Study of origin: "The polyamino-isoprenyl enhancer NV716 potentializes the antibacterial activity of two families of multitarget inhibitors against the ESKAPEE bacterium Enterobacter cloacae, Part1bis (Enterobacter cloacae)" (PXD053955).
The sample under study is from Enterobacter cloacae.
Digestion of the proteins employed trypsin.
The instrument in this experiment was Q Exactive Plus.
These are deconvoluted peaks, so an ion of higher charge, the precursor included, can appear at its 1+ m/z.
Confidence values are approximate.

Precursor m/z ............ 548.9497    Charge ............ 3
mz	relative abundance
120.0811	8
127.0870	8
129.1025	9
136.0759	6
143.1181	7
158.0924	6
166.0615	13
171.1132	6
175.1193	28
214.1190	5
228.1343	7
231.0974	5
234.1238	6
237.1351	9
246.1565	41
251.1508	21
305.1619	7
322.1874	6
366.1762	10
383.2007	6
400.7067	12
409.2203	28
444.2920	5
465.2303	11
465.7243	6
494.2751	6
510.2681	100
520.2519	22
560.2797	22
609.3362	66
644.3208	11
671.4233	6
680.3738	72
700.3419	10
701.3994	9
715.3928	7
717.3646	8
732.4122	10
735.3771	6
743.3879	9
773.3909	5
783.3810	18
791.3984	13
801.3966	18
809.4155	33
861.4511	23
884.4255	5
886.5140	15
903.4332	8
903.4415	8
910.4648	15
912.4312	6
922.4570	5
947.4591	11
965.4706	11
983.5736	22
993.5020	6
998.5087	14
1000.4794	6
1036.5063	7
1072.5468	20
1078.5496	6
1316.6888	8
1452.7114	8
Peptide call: IHDK(+43.01)PTTEAVTSFR
Confidence: 90%
Other possibilities: n/a
Modifications: carbamylation on K4
Molecular formula: C71H113N21O24
Theoretical neutral mass: 1643.8267 Da
Mass error: +0.3 ppm
Explained intensity: 55%
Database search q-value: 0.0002
Organism: Enterobacter cloacae
Observed mass: 1643.827 Da
Peak annotations:
mz,ion
510.27,y4
680.37,y6
609.34,y5
809.42,y7
409.22,y3
175.12,y1
520.25,b4-NH3
251.15,b2
910.46,y8
791.40,y7-H2O
947.46,b8-H2O
965.47,b8
366.18,b3
1452.71,b13-H2O
120.08,imm(F)
717.36,b6-H2O
1036.51,b9
143.12,int. AV-CO
305.16,y2-NH3
171.11,int. AV
735.38,b6
993.50,y9-H2O
322.19,y2
158.09,y1-NH3
231.10,int. TE